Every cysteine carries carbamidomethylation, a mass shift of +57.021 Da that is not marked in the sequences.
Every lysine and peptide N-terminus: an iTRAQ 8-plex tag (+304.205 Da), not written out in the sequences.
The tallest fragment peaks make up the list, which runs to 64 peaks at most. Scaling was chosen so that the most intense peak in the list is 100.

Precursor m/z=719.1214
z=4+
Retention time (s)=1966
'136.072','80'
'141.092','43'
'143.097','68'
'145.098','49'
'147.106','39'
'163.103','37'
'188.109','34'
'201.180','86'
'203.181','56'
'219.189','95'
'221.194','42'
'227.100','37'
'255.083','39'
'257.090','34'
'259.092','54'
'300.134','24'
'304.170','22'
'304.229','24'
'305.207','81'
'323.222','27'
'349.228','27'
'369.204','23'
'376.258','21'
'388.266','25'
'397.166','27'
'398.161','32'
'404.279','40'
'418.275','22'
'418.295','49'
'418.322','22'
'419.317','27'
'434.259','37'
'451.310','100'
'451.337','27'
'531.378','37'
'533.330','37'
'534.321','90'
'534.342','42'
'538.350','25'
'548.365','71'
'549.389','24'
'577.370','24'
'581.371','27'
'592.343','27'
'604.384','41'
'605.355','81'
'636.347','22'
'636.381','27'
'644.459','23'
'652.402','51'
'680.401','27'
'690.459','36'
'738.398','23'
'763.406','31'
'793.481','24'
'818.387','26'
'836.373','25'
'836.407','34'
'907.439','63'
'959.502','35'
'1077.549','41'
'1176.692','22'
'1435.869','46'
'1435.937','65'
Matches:
- EASEDALGYPEIDEDALVNSK 0.90
Modified residues: only the fixed ones
Molecular formula: C110[13C]14H197N29[15N]2O46
Calculated mass: 2872.4439 Da
Intensity explained: 15%
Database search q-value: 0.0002
Taxon: Arachis hypogaea
Order not shown by the fragments: A2-D5, L7-G8, Y9-V18
Fragment ions:
451.310: y(1)
907.439: b(6)
652.402: y(3)
1077.549: b(8)
434.259: b(1)
836.407: b(5)
818.387: b(5)-H2O
538.350: y(2)

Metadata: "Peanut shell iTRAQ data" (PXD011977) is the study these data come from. Derived from Arachis hypogaea. The sample: run type: fraction series; material: shell; extract: high-pH reversed-phase peptide fraction; itraq channels: mixed treatment conditions. enzyme=trypsin. The spectra were recorded on TripleTOF 5600.